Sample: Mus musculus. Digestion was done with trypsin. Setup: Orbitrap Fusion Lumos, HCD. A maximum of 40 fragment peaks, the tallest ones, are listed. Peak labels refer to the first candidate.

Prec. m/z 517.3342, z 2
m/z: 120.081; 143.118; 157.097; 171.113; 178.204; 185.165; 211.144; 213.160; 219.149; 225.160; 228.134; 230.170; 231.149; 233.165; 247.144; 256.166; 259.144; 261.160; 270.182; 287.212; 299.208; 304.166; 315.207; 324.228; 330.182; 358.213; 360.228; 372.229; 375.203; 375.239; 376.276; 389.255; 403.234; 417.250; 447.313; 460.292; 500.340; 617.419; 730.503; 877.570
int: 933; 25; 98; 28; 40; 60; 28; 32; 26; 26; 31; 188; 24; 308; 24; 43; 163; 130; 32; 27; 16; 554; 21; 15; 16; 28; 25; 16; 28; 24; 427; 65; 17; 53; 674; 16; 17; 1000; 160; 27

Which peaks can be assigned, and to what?
376.28	y1
447.31	y2
617.42	y4
730.50	y5
877.57	y6
157.10	b2
304.17	b3
417.25	b4
500.34	y3-H2O
389.26	a4
143.12	internal VA-CO
171.11	internal VA
185.17	internal IV-CO
213.16	internal IV
219.15	internal VF-CO
233.17	internal FI-CO
247.14	internal VF
261.16	internal FI
360.23	internal VFI
120.08	imm F
230.17	intact tag

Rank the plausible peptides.
GVFIVAAK(tmt), 95%

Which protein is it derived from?
3-ketoacyl-CoA thiolase, mitochondrial (Acaa2, Q8BWT1), residues 6 to 13.

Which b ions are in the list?
b2, b3 and b4.

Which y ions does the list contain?
y1, y2, y4, y5 and y6.

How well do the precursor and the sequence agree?
We calculate m/z 517.3340, so the error is +0.4 ppm.